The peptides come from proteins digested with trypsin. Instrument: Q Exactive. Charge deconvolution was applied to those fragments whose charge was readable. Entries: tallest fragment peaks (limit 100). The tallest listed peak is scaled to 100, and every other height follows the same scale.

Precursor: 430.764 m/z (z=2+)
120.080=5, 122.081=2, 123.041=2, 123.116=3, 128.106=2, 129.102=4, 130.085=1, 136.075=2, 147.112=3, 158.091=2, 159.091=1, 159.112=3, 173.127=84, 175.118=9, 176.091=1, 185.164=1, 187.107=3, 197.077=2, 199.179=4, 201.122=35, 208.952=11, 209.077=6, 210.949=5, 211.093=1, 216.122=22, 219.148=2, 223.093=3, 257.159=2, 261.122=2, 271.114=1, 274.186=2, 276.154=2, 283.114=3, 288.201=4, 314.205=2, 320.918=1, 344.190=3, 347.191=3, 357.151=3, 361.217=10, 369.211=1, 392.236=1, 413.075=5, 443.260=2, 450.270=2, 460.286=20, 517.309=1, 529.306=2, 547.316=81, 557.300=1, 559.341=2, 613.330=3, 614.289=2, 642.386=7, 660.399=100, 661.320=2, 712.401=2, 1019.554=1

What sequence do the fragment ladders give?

Charge 2+ and m/z 430.764 put the neutral mass of the precursor at 859.513 Da.

y ions, from the C-terminus, starting at water plus a proton (19.018):
y1 175.118: +156.100 = R
y2 274.186: +99.068 = V
y3 361.217: +87.031 = S
y4 460.286: +99.069 = V
y5 547.316: +87.030 = S
y6 660.399: +113.083 = L/I
Last y -> MH+ (whole peptide): 200.12 = possibly L/I + S, or T + V (order not shown)

b series (read from the N-terminus; start 1.007, a proton):
b2 201.122: +200.115 = possibly L/I + S, or T + V (order not shown)
b3 314.205: +113.083 = L/I

Reading, N- to C-terminus: <200.115>LSVSVR (unresolved stretches are given as masses). Any L could be I.

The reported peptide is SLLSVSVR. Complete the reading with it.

The gap of 200.115 is SL, calculated 200.116.
The whole peptide comes to 859.513 Da, against 859.513 measured.

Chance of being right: 99%
Assigned peaks:
ion	m/z
y6	660.40
a2	173.13
y5	547.32
b2	201.12
y4	460.29
y3	361.22
y1	175.12
y6-H2O	642.39
y3-NH3	344.19
int SV	187.11
int SV-CO	159.11
y2-NH3	257.16
y5-H2O	529.31
y1-NH3	158.09
y2	274.19
b3	314.21
y4-NH3	443.26